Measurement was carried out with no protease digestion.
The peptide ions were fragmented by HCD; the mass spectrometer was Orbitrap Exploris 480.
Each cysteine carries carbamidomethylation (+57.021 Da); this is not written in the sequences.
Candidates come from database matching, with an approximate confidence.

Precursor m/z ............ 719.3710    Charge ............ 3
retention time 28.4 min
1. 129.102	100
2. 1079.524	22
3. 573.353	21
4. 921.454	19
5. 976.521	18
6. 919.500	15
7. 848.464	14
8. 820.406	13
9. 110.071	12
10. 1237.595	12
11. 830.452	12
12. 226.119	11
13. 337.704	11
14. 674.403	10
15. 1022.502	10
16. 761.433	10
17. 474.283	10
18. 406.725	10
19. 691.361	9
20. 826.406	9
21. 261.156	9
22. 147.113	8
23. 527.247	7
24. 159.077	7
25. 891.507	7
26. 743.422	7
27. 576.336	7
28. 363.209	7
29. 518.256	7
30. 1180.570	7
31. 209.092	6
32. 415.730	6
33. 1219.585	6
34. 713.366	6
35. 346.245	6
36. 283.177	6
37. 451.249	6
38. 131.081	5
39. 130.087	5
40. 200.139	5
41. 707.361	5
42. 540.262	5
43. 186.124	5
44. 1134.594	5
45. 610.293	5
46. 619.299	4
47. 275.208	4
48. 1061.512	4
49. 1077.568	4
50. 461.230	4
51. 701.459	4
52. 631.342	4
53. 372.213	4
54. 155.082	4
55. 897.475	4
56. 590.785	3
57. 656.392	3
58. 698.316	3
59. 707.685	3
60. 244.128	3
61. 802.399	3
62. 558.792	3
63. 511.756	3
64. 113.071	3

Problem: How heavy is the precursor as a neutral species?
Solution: The m/z less the proton mass (1.00728), all multiplied by 3, is 2155.091 Da.

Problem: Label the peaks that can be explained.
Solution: y1+ at 147.113, y2+ at 275.208, y3+ at 346.245, y5+ at 576.336, y6+ at 691.361, y7+ at 820.406, y8+ at 921.454, y8++ at 461.230, y9+ at 1022.502, y9++ at 511.756, y10+ at 1079.524, y10++ at 540.262, y11+ at 1180.570, y11++ at 590.785, y12+ at 1237.595, y12++ at 619.299, b4+ at 474.283, b5+ at 573.353, b6+ at 674.403, b6++ at 337.704, b7+ at 761.433, b8+ at 848.464, b9+ at 919.500, b10+ at 976.521, b11+ at 1077.568, b12+ at 1134.594, y1-H2O+ at 129.102, y1-NH3+ at 130.087, y7-H2O+ at 802.399, y10-H2O+ at 1061.512, y12-H2O+ at 1219.585, y12-H2O++ at 610.293, b6-H2O+ at 656.392, b7-H2O+ at 743.422, b7-H2O++ at 372.213, b8-H2O+ at 830.452, b8-H2O++ at 415.730, b9-H2O++ at 451.249, b12-H2O++ at 558.792, a9+ at 891.507, parent-H2O+++ at 713.366, internal SA-CO at 131.081, internal SA at 159.077, internal AK at 200.139

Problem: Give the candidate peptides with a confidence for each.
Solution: RFGIVTSSAGTGTTEDTEAKK
Assignment confidence: 99%

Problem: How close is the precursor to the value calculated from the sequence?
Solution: That is an error of +7.2 ppm, since the calculated m/z is 719.3658.

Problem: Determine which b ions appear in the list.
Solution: b4, b5, b6, b7, b8, b9, b10, b11 and b12.

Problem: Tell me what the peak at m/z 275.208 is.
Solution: The signal at m/z 275.208 corresponds to y2+, namely the last 2 residues (KK), charge 1+.